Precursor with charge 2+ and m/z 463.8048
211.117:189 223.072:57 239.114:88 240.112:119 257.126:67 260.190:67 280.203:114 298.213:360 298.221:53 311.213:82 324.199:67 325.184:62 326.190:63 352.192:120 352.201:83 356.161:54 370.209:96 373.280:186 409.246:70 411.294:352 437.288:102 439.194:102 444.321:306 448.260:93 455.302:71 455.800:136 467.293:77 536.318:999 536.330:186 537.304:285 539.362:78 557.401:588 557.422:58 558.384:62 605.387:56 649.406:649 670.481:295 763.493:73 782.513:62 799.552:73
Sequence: QQIIALIK - confident
Modified residues: none | Monoisotopic mass: 925.5961 Da | Bonds covered: 4 of 7 | Protein: 5-methylcytosine-specific restriction enzyme MRR (CCNA_00658, A0A0H3C4A5) | Protein's organism: Caulobacter vibrioides | Order not fixed by the main ion series: L6-K8
What each peak is: 373.280 y(3); 444.321 y(4); 557.401 y(5); 670.481 y(6); 257.126 b(2); 370.209 b(3); 239.114 b(2)-H2O; 352.201 b(3)-H2O; 536.318 b(5)-H2O; 537.304 b(5)-NH3; 649.406 b(6)-H2O; 298.213 int. IIA; 411.294 int. IIAL

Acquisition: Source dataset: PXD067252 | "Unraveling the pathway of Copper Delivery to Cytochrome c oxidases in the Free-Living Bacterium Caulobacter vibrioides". Sample organism: Caulobacter vibrioides NA1000. The sample: strain: NA1000; material: whole cells. Protease used: trypsin. Instrument | timsTOF Pro.